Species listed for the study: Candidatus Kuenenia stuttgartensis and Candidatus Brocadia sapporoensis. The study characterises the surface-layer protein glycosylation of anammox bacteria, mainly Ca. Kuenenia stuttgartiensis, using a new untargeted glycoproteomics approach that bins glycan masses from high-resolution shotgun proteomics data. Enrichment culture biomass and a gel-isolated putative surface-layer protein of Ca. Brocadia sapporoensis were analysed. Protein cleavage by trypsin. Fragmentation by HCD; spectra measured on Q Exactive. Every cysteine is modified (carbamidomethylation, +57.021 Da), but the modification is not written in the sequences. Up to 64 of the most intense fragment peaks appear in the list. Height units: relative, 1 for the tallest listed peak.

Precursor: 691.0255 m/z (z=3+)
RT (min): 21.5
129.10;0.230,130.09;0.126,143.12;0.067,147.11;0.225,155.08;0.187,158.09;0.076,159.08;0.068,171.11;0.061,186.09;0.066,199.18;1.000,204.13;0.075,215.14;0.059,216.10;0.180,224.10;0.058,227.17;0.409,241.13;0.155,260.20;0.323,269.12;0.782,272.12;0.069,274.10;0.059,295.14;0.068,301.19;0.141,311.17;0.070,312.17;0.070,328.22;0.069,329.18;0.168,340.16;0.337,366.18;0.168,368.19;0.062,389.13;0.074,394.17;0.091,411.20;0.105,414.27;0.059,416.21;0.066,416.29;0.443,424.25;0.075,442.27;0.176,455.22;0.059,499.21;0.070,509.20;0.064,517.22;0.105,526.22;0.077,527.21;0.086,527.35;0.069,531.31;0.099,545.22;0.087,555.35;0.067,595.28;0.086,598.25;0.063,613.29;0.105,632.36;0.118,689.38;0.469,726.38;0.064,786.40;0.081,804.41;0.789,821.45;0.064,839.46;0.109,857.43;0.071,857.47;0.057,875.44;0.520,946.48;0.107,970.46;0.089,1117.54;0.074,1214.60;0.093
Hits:
#1 LITGGLGSSAPGNAAN[Deamidated]GTDGVLK (0.99)
Modifications: deamidation on N16
Chemical formula: C87H147N25O33
Share of listed intensity explained: 81%
Cleavages seen: 15 of 22
From protein: S-layer protein (KsCSTR_09970, A0A6G7GLF5)
Protein positions: 139-161
Species: Kuenenia stuttgartiensis
Precursor neutral mass: 2070.055 Da
Order not shown by the fragments: G7-A10, G12-N13, G20-V21
Explained peaks: 199.18 a2, 804.41 y8, 269.12 int. PGN, 875.44 y9, 689.38 y7, 416.29 y4, 227.17 b2, 340.16 int. APGN, 260.20 y2, 129.10 y1-18, 147.11 y1, 155.08 int. PG, 216.10 int. TGG, 442.27 b5, 329.18 int. ITGG, 130.09 y1-17, 632.36 y6, 839.46 b10-18, 946.48 y10, 411.20 int. PGNAA, 531.31 y5, 1214.60 y13, 786.40 y8-18, 526.22 int. PGNAAN[Deamidated], 158.09 int. NA-28, 424.25 b5-18, 1117.54 y12, 389.13 int. N[Deamidated]GTD, 857.43 y9-18, 272.12 int. DGV, 527.35 a6, 328.22 b3, 159.08 int. TG, 143.12 int. GL-28, 555.35 b6, 186.09 int. NA, 171.11 int. GL, 274.10 int. N[Deamidated]GT, 215.14 int. IT, 414.27 a5, 857.47 b10